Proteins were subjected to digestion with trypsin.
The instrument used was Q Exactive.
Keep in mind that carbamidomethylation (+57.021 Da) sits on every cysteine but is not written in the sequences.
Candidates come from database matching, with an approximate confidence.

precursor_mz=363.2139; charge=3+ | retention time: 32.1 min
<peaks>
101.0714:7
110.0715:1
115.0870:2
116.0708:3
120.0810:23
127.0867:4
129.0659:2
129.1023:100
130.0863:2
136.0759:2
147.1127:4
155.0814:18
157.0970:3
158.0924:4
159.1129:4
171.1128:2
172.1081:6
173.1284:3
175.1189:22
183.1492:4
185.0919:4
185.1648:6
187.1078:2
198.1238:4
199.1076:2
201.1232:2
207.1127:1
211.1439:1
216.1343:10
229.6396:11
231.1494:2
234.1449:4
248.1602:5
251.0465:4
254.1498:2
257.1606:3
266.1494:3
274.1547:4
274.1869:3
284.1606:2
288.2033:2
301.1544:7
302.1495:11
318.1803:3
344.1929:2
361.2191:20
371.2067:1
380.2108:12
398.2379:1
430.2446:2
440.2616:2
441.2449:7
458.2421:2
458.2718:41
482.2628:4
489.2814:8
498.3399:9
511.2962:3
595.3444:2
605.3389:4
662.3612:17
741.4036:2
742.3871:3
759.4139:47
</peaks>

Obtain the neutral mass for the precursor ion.
A neutral mass of 1086.620 Da follows from (m/z − 1.00728) × 3.

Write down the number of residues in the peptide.
A total of 10 residues.

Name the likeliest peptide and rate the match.
ISKPGFPSVR
Match confidence: 0.99

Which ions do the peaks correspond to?
120.0810 is F immonium; 127.0867 is PG-CO internal; 155.0814 is PG internal; 157.0970 is PS-CO internal; 158.0924 is y1-NH3; 159.1129 is SV-CO internal; 172.1081 is y3-H2O^2; 173.1284 is a2; 175.1189 is y1; 185.0919 is PS internal; 187.1078 is SV internal; 198.1238 is SK-H2O internal; 201.1232 is b2; 216.1343 is SK internal; 229.6396 is y4^2; 257.1606 is y2-NH3; 266.1494 is PSV-H2O internal; 274.1869 is y2; 284.1606 is PSV internal; 302.1495 is PGF internal; 344.1929 is y3-NH3; 361.2191 is y3; 371.2067 is y7-H2O^2; 380.2108 is y7^2; 430.2446 is KPGF internal; 440.2616 is y4-H2O; 441.2449 is y4-NH3; 458.2718 is y4; 605.3389 is y5; 662.3612 is y6; 741.4036 is y7-H2O; 742.3871 is y7-NH3; 759.4139 is y7

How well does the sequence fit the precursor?
Calculation gives m/z 363.2135, hence an error of +1.2 ppm.

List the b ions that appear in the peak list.
b2.

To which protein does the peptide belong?
Phycobilisome rod linker polypeptide (Synpcc7942_1050, Q31PD9), residues 245 to 254 (other genes whose proteins hold it: 1).